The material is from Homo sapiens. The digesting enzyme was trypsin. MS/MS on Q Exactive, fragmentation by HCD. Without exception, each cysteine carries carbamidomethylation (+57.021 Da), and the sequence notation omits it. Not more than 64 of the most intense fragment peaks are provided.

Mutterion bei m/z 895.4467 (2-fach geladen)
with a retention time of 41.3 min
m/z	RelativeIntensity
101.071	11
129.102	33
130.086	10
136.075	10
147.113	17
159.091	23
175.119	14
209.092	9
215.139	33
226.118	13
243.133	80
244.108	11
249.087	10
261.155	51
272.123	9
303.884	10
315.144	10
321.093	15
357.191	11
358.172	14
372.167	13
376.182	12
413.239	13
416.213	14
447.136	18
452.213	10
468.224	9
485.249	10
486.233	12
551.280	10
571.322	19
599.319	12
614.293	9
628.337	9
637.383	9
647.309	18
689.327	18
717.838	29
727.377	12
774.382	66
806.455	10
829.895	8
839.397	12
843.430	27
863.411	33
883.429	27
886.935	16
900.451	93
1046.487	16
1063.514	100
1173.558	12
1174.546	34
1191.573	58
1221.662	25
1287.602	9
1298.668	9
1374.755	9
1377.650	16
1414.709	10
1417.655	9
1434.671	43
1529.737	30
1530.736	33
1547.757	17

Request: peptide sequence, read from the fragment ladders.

Precursor (2+) at m/z 895.4467: neutral mass 1788.879 Da.

For the y series, read from the C-terminus and start from water plus a proton (19.018):
y1 147.113: +128.095 = K
y2 261.155: +114.042 = N
y3 376.182: +115.027 = D
y5 647.309: +271.127 = perhaps D + R (order unknown)
y7 843.430: +196.121 = perhaps P + V (order unknown)
y8 900.451: +57.021 = G
y9 1063.514: +163.063 = Y
y10 1191.573: +128.059 = Q
y11 1377.650: +186.077 = W
y12 1434.671: +57.021 = G
y13 1547.757: +113.086 = L/I
Last y -> MH+ (whole peptide): 242.13 = perhaps E + L/I, or K + N (order unknown)

b fragments, read from the N-terminus, starting with one proton (1.007):
b2 243.133: +242.126 = perhaps E + L/I, or K + N (order unknown)
b4 413.239: +170.106 = perhaps A + V, or G + L/I (order unknown)
b5 599.319: +186.080 = W
b6 727.377: +128.058 = Q
b(n) 1414.709: +687.332 = an open gap
b(n) 1529.737: +115.028 = D
Gap between the last b ion and the whole peptide (MH+, less water): 242.14 = perhaps E + L/I, or K + N (order unknown)

Sequence with mass gaps: <gap 242.126>LGWQYG<gap 196.121><gap 271.127>DNK. Each L may be isoleucine.

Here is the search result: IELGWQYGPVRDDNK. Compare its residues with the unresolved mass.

Gap 242.126 -> IE (242.127)
Gap 196.121 -> PV (196.121)
Gap 271.127 -> RD (271.128)
The whole peptide comes to 1788.879 Da, against 1788.879 measured.

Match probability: 99%
Interpreted peaks: 147.113 = y1, 261.155 = y2, 376.182 = y3, 647.309 = y5, 843.430 = y7, 900.451 = y8, 1063.514 = y9, 1191.573 = y10, 1377.650 = y11, 689.327 = y11++, 1434.671 = y12, 717.838 = y12++, 1547.757 = y13, 774.382 = y13++, 243.133 = b2, 413.239 = b4, 599.319 = b5, 727.377 = b6, 1414.709 = b12, 1529.737 = b13, 129.102 = y1-H2O, 130.086 = y1-NH3, 358.172 = y3-H2O, 883.429 = y8-NH3, 1046.487 = y9-NH3, 1173.558 = y10-H2O, 1174.546 = y10-NH3, 1417.655 = y12-NH3, 1530.736 = y13-NH3, 829.895 = y14-H2O++, 215.139 = a2, 571.322 = a5, 886.935 = precursor-NH3++, 244.108 = int. GW, 315.144 = int. WQ, 357.191 = int. LGW, 372.167 = int. GWQ, 485.249 = int. LGWQ, 486.233 = int. ELGW, 101.071 = imm Q, 136.075 = imm Y, 159.091 = imm W